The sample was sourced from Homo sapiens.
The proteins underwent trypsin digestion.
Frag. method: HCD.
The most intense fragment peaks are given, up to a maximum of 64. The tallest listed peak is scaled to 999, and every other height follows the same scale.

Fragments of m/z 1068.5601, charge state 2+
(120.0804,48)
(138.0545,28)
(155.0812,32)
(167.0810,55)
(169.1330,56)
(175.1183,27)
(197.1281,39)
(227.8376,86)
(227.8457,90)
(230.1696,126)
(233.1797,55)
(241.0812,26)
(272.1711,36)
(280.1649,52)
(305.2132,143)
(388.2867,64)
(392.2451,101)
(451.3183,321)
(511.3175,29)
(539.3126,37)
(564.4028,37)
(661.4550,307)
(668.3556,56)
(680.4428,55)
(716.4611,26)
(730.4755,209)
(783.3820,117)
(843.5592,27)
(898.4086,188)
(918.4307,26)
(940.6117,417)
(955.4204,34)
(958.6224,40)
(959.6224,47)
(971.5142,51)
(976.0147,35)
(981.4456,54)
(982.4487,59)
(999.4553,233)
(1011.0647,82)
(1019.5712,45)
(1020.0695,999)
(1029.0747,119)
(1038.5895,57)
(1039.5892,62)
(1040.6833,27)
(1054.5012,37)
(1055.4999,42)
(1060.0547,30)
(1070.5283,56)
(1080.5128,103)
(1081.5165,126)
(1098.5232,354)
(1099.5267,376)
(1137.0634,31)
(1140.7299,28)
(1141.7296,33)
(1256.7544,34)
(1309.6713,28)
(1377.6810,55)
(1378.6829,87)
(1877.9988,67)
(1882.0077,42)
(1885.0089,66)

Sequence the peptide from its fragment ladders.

Precursor m/z 1068.5601, charge 2+, neutral mass 2135.106 Da.

y ladder (C-terminus first), start = water + proton (19.018):
y1 451.3183: +432.3005 = K(+304.21)
y2 564.4028: +113.0845 = L/I
y3 661.4550: +97.0522 = P
y? 1038.5895: +377.1345 = residues left unassigned
Whole peptide (MH+) minus the last y ion: 1097.52 = residues left unassigned

b series, read from the N-terminus, beginning at a proton (1.007):
b1 392.2451: +391.2378 = S with the terminal +304.21
b2 539.3126: +147.0675 = F
b3 668.3556: +129.0430 = E
b4 783.3820: +115.0264 = D
b5 898.4086: +115.0266 = D
b6 999.4553: +101.0467 = T
b7 1098.5232: +99.0679 = V

So far the sequence reads (tmtpro)-SFEDDTV{377.1345}PLK(tmtpro), with masses in place of the unread parts. Mass does not tell L from I, so L stands for either.

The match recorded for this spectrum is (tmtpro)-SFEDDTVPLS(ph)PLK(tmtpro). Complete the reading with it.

Gap 377.1345 -> PLS(ph) (377.135)
Whole peptide: calculated 2135.105 Da, measured 2135.106.

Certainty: 99%
Annotated peaks: 451.3183 y1; 564.4028 y2; 661.4550 y3; 1038.5895 y6; 392.2451 b1; 539.3126 b2; 668.3556 b3; 783.3820 b4; 898.4086 b5; 999.4553 b6; 1098.5232 b7; 730.4755 y4-H3PO4; 843.5592 y5-H3PO4; 940.6117 y6-H3PO4; 1140.7299 y8-H3PO4; 981.4456 b6-H2O; 1080.5128 b7-H2O; 1377.6810 b10-H3PO4; 511.3175 a2; 1070.5283 a7; 1019.5712 precursor-H3PO4^2; 169.1330 int(VP-CO); 197.1281 int(VP); 120.0804 immonium F; 305.2132 whole tag; 982.4487 b6-H2O 13C; 1039.5892 y6 13C; 1081.5165 b7-H2O 13C; 1099.5267 b7 13C; 1141.7296 y8-H3PO4 13C; 1378.6829 b10-H3PO4 13C